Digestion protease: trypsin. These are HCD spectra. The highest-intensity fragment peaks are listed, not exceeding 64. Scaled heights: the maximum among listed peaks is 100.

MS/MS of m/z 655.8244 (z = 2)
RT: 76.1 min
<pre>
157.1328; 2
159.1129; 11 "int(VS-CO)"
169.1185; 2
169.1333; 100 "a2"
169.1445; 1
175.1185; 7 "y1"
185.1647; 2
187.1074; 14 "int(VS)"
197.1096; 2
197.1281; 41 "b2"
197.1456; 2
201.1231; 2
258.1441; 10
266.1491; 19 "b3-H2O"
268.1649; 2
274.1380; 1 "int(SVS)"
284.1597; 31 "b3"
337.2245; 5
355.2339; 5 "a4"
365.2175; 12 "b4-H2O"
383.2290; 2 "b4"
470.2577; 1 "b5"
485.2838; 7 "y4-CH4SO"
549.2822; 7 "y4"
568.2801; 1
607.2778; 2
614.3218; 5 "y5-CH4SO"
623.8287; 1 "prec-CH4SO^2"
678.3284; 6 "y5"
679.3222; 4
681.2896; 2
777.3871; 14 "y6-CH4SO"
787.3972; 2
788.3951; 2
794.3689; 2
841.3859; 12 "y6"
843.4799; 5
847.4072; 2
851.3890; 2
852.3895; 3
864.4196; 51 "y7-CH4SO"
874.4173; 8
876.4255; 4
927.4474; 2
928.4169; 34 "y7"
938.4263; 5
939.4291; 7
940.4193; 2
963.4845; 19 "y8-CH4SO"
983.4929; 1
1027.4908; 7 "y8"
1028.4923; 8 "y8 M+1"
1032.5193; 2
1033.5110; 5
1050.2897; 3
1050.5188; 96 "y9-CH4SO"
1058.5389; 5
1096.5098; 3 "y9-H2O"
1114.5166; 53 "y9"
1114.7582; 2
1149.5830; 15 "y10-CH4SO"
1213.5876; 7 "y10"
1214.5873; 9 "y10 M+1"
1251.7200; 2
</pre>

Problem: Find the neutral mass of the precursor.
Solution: The neutral mass is 1309.634 Da, from (m/z − 1.00728) × 2.

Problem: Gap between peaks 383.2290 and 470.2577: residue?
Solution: The gap amounts to 87.0287; the matching residue is serine (S) at residue mass 87.0320.

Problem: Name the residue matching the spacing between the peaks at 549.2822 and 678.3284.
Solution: Delta = 129.0462; match: glutamate (E) (residue mass 129.0426).

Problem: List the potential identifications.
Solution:
* PVSVSYENLM[Oxidation]R (firm)

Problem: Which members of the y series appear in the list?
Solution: y1, y4, y5, y6, y7, y8, y9 and y10.

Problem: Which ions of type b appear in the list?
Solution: b2, b3, b4 and b5.

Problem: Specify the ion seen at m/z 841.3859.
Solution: Assignment for m/z 841.3859: y6, i.e. the last 6 residues (YENLMR), charge 1+.

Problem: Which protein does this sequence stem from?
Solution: Uncharacterized protein (Bd1184, Q6MNQ6, Bdellovibrio bacteriovorus), residues 24 to 34.